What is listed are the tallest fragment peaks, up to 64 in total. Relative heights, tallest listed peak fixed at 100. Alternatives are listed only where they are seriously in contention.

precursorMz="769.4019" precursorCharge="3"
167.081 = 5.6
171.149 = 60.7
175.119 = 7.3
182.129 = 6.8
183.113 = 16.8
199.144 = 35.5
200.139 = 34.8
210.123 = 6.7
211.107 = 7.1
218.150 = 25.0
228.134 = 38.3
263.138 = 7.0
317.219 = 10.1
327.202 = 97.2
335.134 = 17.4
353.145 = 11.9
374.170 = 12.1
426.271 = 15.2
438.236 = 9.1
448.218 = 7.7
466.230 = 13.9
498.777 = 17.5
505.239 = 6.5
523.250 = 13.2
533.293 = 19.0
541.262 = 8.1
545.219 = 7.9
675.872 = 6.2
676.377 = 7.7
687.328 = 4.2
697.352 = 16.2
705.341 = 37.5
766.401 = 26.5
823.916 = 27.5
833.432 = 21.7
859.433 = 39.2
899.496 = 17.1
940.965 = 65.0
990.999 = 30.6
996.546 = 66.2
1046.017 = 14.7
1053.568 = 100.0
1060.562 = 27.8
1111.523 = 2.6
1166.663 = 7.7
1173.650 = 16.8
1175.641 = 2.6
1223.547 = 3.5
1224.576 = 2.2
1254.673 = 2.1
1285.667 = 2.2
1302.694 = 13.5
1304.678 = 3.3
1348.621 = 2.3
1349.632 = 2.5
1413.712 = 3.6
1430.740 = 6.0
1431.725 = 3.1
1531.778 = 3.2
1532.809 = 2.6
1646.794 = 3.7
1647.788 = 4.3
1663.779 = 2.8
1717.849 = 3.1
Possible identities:
* VVQVYADTQEINLKGDSEVAK | very strong
Molecular formula: C100H164N26O36; Matched intensity: 58%; Bond coverage: 15 of 20; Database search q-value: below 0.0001; Protein match: E3 ubiquitin-protein ligase TRIM33 (Trim33, Q99PP7); Location: 1059-1079; Organism: Mus musculus; Measured neutral mass: 2305.184 Da
Peak labels:
171.149 → a2
199.144 → b2
200.139 → y2-H2O
218.150 → y2
228.134 → int VQ
263.138 → int VY
317.219 → y3
327.202 → b3
426.271 → b4
533.293 → y5
687.328 → y7-H2O
705.341 → y7
766.401 → y14++
823.916 → y15++
833.432 → y8
859.433 → y16++
940.965 → y17++
1046.017 → y19-NH3++
1060.562 → y10
1173.650 → y11
1285.667 → y12-NH3
1302.694 → y12
1413.712 → y13-NH3
1430.740 → y13
1717.849 → y16

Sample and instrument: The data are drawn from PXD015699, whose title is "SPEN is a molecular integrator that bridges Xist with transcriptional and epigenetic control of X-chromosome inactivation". Species: Mus musculus. The sample: material: nuclear extract; extract: GFP-trap immunoprecipitate. Enzyme: trypsin. Peptides were fragmented with HCD and the spectra were recorded on Q Exactive HF-X.